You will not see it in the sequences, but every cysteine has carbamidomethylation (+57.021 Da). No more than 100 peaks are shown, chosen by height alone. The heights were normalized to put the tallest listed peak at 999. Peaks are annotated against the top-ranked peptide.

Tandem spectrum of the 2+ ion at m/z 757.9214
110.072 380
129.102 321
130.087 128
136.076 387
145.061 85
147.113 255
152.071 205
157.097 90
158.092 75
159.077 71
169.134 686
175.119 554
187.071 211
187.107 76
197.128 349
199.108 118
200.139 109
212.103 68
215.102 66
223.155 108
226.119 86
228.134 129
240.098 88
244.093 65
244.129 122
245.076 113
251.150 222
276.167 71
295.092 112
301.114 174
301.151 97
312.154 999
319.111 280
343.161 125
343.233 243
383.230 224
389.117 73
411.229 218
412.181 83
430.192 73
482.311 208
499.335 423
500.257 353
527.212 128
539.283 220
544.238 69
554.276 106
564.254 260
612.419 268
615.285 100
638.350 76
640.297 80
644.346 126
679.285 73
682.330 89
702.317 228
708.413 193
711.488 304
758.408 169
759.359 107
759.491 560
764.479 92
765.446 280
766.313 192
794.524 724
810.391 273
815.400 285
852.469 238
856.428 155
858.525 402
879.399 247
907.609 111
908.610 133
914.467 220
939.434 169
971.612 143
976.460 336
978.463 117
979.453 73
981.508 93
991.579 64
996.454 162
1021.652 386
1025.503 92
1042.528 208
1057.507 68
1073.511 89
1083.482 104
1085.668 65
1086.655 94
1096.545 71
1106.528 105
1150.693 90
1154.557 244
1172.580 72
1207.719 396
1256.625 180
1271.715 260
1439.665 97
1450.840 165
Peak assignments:
147.113 y1 +K
343.233 y3 +PV
499.335 y4 +R
612.419 y5 +I
711.488 y6 +V
858.525 y7 +M[+15.9949]
971.612 y8 +I
1271.715 y11 +GEN
145.061 b2 +SG
244.129 b3 +V
301.151 b4 +G
430.192 b5 +E
544.238 b6 +N
129.102 y1-H2O
130.087 y1-NH3
482.311 y4-NH3
794.524 y7-CH4SO
907.609 y8-CH4SO
1021.652 y9-CH4SO
1150.693 y10-CH4SO
1207.719 y11-CH4SO
226.119 b3-H2O
412.181 b5-H2O
527.212 b6-NH3
640.297 b7-NH3
Best hit: SGVGENIM[+15.9949]VIRPVK (0.99)
Precursor mass error: -0.3 ppm | Cleavages seen: 11 of 13 | Measured neutral mass: 1513.828 Da | Residues whose order the peaks leave open: S1-G2, P12-V13

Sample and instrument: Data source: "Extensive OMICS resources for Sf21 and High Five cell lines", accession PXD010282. Organisms in this study: Spodoptera frugiperda and Trichoplusia ni. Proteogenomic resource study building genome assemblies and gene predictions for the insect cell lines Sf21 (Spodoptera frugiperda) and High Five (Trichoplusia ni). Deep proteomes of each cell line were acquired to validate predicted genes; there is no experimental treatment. The sample: strain: Sf21; material: cells; extract: tryptic peptides, high pH reversed-phase prefractionated; method: MaxQuant Andromeda peak list, HCD FTMS. The peptides come from proteins digested with trypsin. Peaks come from MaxQuant's processed lists, in which most multiply charged fragments are given as 1+.